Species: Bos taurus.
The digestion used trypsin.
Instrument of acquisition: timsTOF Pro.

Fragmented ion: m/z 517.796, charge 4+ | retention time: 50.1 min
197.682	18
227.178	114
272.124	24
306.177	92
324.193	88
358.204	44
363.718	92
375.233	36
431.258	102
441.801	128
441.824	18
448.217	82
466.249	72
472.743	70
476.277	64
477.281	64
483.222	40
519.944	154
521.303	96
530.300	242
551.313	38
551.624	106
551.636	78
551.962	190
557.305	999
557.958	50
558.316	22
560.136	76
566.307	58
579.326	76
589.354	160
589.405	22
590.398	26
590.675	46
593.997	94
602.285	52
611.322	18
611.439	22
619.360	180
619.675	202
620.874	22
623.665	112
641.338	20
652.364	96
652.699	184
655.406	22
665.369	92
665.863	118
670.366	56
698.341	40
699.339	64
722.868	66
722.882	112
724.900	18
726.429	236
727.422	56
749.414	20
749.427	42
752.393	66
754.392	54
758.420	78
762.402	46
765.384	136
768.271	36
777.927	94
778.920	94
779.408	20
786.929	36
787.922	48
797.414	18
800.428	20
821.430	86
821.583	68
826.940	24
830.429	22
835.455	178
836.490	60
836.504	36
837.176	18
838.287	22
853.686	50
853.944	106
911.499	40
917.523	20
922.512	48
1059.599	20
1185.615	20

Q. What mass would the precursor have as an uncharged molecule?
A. 2067.155 Da, which is the difference m/z − 1.00728 multiplied by 4.

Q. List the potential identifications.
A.
#1 IVSVPKDNGVFSVHITSLR, 99%

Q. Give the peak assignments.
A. {"375.233": "y3", "476.277": "y4", "726.429": "y6", "363.718": "y6++", "1059.599": "y9", "530.300": "y9++", "665.369": "y12++", "722.882": "y13++", "786.929": "y14++", "835.455": "y15++", "557.305": "y15+++", "652.364": "y18+++", "358.204": "y3-NH3", "521.303": "y9-H2O++", "777.927": "y14-H2O++", "826.940": "y15-NH3++", "652.699": "y18+++ iso1"}

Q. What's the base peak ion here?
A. Ion y15+++ is the peak at m/z 557.305: the last 15 residues (PKDNGVFSVHITSLR), charge 3+.